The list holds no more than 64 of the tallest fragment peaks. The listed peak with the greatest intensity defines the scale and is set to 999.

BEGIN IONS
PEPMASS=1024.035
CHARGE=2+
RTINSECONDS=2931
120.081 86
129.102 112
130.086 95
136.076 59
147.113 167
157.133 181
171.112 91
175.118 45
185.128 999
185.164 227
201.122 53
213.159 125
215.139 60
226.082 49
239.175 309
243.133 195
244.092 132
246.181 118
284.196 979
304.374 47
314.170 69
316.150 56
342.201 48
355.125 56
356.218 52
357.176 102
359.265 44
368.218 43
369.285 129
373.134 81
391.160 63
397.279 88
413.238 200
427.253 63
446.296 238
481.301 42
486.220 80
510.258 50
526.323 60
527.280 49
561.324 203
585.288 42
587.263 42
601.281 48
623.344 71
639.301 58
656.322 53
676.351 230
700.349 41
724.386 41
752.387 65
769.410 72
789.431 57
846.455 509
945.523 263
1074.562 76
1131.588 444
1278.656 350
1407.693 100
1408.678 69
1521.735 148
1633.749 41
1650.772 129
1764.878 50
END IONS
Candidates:
#1 IAVIENEFGEVGIDDSLVK: 0.99
Elemental formula: C91H147N21O32; Monoisotopic mass: 2046.0521 Da; Explained intensity: 86%; Bonds covered: 17 of 18; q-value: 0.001; Measured neutral mass: 2046.055 Da; Order not shown by the fragments: I1-A2
Annotated peaks:
147.113  y(1)
246.181  y(2)
359.265  y(3)
446.296  y(4)
561.324  y(5)
676.351  y(6)
789.431  y(7)
846.455  y(8)
945.523  y(9)
1074.562  y(10)
1131.588  y(11)
1278.656  y(12)
1407.693  y(13)
1521.735  y(14)
1650.772  y(15)
185.128  b(2)
284.196  b(3)
397.279  b(4)
526.323  b(5)
769.410  b(7)
129.102  y(1)-H2O
130.086  y(1)-NH3
1633.749  y(15)-NH3
623.344  b(6)-NH3
752.387  b(7)-NH3
157.133  a(2)
369.285  a(4)
171.112  int. AV
185.164  int. VI-CO
201.122  int. SL
213.159  int. VI
215.139  int. IE-CO
226.082  int. EN-H2O
243.133  int. IE
244.092  int. EN
316.150  int. DSL
342.201  int. VIE
355.125  int. ENE-H2O
357.176  int. IEN
373.134  int. ENE
391.160  int. NEF
413.238  int. AVIE
486.220  int. IENE
120.081  imm(F)

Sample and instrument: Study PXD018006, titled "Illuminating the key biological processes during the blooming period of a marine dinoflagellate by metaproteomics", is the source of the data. Sample source (organism): Prorocentrum donghaiense. Metaproteomic comparison of field-collected cells of the bloom-forming marine dinoflagellate Prorocentrum donghaiense at non-bloom, mid-bloom and late-bloom stages, asking how high biomass growth is sustained under low CO2 and inorganic nutrients. The deposited runs appear to be high-pH fractions of peptide samples. Protease for the digest: trypsin. Tandem mass spectra were obtained on Q Exactive HF by means of HCD fragmentation.